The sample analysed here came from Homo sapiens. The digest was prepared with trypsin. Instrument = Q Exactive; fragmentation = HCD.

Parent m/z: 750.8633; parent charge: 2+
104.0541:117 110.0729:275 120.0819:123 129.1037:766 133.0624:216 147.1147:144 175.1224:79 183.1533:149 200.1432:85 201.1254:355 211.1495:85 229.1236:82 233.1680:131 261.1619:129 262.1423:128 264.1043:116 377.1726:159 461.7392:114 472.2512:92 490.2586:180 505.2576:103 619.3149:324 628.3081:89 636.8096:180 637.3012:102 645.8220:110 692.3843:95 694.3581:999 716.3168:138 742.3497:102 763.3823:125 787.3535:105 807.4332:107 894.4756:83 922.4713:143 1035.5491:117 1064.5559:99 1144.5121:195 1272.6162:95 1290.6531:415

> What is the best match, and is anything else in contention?
DIKDEIAHISDMN
Estimated confidence: 99%

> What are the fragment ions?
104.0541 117 immonium M
110.0729 275 immonium H
120.0819 123 unknown
129.1037 766 unknown
133.0624 216 y1
147.1147 144 unknown
175.1224 79 unknown
183.1533 149 unknown
200.1432 85 unknown
201.1254 355 a2
211.1495 85 unknown
229.1236 82 b2
233.1680 131 unknown
261.1619 129 unknown
262.1423 128 unknown
264.1043 116 y2
377.1726 159 unknown
461.7392 114 b8++
472.2512 92 b4
490.2586 180 unknown
505.2576 103 unknown
619.3149 324 b11++
628.3081 89 unknown
636.8096 180 y11++
637.3012 102 unknown
645.8220 110 unknown
692.3843 95 unknown
694.3581 999 unknown
716.3168 138 y6
742.3497 102 prec-NH3++
763.3823 125 unknown
787.3535 105 y7
807.4332 107 unknown
894.4756 83 a8
922.4713 143 b8
1035.5491 117 b9
1064.5559 99 unknown
1144.5121 195 y10
1272.6162 95 y11
1290.6531 415 unknown